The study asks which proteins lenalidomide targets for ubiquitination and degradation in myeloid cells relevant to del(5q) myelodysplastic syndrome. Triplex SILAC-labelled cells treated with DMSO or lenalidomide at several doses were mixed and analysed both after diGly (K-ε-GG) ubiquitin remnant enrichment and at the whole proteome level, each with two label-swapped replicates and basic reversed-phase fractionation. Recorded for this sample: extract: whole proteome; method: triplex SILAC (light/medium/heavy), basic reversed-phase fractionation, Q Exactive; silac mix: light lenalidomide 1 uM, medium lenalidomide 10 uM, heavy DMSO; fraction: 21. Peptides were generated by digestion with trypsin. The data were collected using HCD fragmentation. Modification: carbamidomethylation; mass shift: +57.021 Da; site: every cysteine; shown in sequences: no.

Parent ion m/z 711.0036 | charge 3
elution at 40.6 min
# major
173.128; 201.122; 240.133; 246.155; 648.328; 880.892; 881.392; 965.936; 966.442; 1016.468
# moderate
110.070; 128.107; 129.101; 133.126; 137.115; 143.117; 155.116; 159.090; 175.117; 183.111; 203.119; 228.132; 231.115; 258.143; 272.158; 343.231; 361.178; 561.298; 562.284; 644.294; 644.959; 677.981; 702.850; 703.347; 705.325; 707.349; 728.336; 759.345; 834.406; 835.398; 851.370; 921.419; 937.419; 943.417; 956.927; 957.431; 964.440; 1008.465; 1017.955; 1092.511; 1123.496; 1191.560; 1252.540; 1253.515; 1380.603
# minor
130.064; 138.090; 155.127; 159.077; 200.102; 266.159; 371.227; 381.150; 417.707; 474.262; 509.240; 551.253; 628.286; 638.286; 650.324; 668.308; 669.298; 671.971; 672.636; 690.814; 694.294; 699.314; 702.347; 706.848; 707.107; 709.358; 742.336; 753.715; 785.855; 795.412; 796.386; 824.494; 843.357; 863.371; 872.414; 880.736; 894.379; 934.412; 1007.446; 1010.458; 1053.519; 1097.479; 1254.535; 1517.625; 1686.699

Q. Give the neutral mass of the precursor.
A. 2129.989 Da [(m/z − 1.00728) × 3].

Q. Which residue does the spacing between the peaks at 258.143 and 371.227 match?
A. A difference of 113.084 is observed; it matches leucine or isoleucine (L/I), residue mass 113.084.

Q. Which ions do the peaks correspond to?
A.
* 110.070 = imm H
* 159.077 = internal TG
* 159.090 = imm W
* 173.128 = a2+
* 175.117 = y1+
* 183.111 = b2-H2O+
* 201.122 = b2+
* 228.132 = internal GLG
* 240.133 = b3-H2O+
* 246.155 = y2+
* 258.143 = b3+
* 266.159 = internal HK
* 272.158 = internal TGL
* 343.231 = a4+
* 361.178 = y3+
* 371.227 = b4+
* 381.150 = internal GGEH
* 417.707 = y7++
* 474.262 = y4+
* 561.298 = y5+
* 644.294 = y18+++
* 648.328 = y6+
* 677.981 = y19+++
* 690.814 = y12++
* 705.325 = parent-NH3+++
* 742.336 = b14++
* 759.345 = y13++
* 785.855 = b15++
* 834.406 = y7+
* 843.357 = y15-H2O++
* 880.892 = y16++
* 881.392 = y16++ 13C
* 921.419 = y8+
* 934.412 = b18-H2O++
* 937.419 = y17++
* 943.417 = b18++
* 956.927 = y18-H2O++
* 957.431 = y18-NH3++
* 965.936 = y18++
* 966.442 = y18++ 13C
* 1007.446 = y19-H2O++
* 1008.465 = y9+
* 1016.468 = y19++
* 1123.496 = y10+
* 1252.540 = y11+
* 1686.699 = y15-NH3+

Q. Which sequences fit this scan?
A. VTGLGGEHKEDSSWSSLDAR
Probability correct: 0.99
Next best: none found